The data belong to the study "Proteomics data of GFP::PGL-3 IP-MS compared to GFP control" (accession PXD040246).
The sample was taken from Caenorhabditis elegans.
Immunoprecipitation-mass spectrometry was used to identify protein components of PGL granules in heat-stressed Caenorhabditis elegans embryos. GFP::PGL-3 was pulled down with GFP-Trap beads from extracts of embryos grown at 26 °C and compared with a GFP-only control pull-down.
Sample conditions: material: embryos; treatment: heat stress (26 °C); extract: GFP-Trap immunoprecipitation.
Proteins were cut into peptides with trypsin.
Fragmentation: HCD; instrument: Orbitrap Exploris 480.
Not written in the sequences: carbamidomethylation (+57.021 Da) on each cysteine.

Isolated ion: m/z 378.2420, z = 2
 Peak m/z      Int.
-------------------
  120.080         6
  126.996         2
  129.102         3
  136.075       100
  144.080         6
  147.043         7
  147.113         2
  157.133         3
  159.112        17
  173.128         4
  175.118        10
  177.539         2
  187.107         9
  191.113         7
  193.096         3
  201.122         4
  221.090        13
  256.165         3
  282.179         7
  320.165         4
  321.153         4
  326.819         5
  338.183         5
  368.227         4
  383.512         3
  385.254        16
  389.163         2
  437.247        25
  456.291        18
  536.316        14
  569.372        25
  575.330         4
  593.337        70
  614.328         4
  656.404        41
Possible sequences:
* VSLAPIR - confident, 98%
Elemental formula: C34H62N10O9 | Calculated mass: 754.4701 Da | Share of listed intensity explained: 33% | Protein match: Membrane-associated tyrosine- and threonine-specific cdc2-inhibitory kinase wee-1.3 (wee-1.3, O18209) | Protein's organism: Caenorhabditis elegans | Observed mass: 754.469 Da
Peaks accounted for: 159.112 -> a2, 175.118 -> y1, 187.107 -> b2, 282.179 -> b3-H2O, 368.227 -> y3-NH3, 385.254 -> y3, 456.291 -> y4, 569.372 -> y5, 656.404 -> y6